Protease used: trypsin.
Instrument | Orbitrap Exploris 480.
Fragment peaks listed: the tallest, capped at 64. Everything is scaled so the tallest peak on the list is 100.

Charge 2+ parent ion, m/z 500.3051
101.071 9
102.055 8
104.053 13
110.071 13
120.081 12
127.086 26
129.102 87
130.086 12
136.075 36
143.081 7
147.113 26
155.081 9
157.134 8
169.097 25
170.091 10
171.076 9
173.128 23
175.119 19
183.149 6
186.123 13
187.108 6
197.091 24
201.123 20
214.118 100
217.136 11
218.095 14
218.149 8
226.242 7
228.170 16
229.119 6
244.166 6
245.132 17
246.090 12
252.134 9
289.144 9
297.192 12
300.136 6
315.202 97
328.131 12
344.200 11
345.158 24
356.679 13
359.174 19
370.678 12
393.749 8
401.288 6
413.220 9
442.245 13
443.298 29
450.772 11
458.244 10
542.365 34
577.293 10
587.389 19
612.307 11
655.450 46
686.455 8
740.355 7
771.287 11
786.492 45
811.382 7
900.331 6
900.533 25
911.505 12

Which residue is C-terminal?
Lysine, K.

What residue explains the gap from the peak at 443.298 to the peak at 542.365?
Spacing 99.067 -> valine (V), residue mass 99.068.

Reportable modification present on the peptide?
Modifications to report: none.

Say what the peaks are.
{"104.053": "Imm-M", "129.102": "y1-18", "130.086": "y1-17", "147.113": "y1", "169.097": "internal PA", "186.123": "a2", "197.091": "b2-17", "201.123": "y2-17", "214.118": "b2", "217.136": "internal ML-28", "218.095": "internal NM-28", "218.149": "y2", "228.170": "internal VK", "245.132": "internal ML", "246.090": "internal NM", "297.192": "y3-18", "315.202": "y3", "328.131": "b3-17", "344.200": "internal MLV", "345.158": "b3", "359.174": "internal NML", "393.749": "y7^2+", "443.298": "y4", "450.772": "y8^2+", "458.244": "b4", "542.365": "y5", "655.450": "y6", "786.492": "y7", "900.533": "y8"}

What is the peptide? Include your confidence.
1. VNMLVKPAK | 0.99

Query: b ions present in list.
b2, b3 and b4.